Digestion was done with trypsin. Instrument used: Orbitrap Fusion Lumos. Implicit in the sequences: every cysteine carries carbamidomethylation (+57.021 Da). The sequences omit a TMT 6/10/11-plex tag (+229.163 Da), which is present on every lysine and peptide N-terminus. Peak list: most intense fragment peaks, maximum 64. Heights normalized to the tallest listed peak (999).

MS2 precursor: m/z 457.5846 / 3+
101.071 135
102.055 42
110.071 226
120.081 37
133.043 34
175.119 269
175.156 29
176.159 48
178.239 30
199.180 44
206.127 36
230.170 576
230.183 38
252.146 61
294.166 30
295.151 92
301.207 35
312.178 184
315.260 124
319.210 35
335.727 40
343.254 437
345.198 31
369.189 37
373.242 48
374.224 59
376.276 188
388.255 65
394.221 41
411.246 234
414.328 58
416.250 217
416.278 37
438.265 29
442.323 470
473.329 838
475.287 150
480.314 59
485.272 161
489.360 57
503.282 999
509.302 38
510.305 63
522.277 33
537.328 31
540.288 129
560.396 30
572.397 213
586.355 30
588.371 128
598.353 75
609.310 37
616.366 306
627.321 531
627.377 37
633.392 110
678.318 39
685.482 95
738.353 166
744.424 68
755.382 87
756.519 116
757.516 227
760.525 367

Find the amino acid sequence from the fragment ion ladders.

Neutral precursor mass: 1369.732 Da, from m/z 457.5846 at charge 3+.

y series, C-terminal end first, starting from the mass of water plus a proton (19.018):
y1 175.119: +156.101 = R
y2 312.178: +137.059 = H
y3 411.246: +99.068 = V
y4 540.288: +129.042 = E
y5 627.321: +87.033 = S
y6 755.382: +128.061 = Q
The whole peptide (MH+) lies 615.36 above the last y ion, matching an open gap

We read the b series from the N-terminus, starting from a proton (1.007):
b1 416.250: +415.243 = W with the terminal +229.16
b2 503.282: +87.032 = S
b3 616.366: +113.084 = L/I
b4 744.424: +128.058 = Q

The match is the peptide WSLQSEVHR. Its calculated mass is 1369.731 Da. Telling L from I takes more than these masses.

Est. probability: 99%
Ions assigned: 503.282 b2; 230.170 cleaved tag; 627.321 y5; 616.366 b3; 175.119 y1; 411.246 y3; 110.071 H immonium; 416.250 b1; 312.178 y2; 738.353 y6-NH3; 485.272 b2-H2O; 475.287 a2; 101.071 Q immonium; 540.288 y4; 588.371 a3; 295.151 y2-NH3; 755.382 y6; 598.353 b3-H2O; 744.424 b4; 388.255 a1; 102.055 E immonium; 394.221 y3-NH3; 369.189 y6-H2O^2+; 609.310 y5-H2O; 206.127 y3^2+; 522.277 y4-H2O; 294.166 y2-H2O